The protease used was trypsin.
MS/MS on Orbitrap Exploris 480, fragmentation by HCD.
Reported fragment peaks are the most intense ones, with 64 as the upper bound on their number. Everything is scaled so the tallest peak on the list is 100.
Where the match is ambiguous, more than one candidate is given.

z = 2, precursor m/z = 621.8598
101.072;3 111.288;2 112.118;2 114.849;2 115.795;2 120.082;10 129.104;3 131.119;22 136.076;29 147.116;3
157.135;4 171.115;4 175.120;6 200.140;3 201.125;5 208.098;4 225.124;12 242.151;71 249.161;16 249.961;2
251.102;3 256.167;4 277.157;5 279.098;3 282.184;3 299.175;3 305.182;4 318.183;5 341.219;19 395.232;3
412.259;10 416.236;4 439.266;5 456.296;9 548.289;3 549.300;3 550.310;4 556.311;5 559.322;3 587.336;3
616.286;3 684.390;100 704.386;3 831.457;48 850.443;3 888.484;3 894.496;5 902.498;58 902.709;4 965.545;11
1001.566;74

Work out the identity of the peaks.
175.120 → y1
456.296 → y4
587.336 → y5
684.390 → y6
831.457 → y7
416.236 → y7²⁺
902.498 → y8
1001.566 → y9
242.151 → b2
341.219 → b3
412.259 → b4
559.322 → b5
439.266 → y4-NH3
225.124 → b2-NH3
395.232 → b4-NH3
171.115 → int VA
282.184 → int PAL
299.175 → int QVA
318.183 → int VAF
101.072 → Q immonium
120.082 → F immonium

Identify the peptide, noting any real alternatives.
LQVAFPMPALR [99%]

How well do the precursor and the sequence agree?
The deviation from the calculated m/z of 621.8550 is +7.7 ppm.

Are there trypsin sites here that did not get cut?
Zero.

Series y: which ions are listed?
y1, y4, y5, y6, y7, y8 and y9.

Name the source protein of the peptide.
Peptidase M16 (C3Y92_12385, A0A4P6HLB9, Solidesulfovibrio carbinolicus), residues 266 to 276.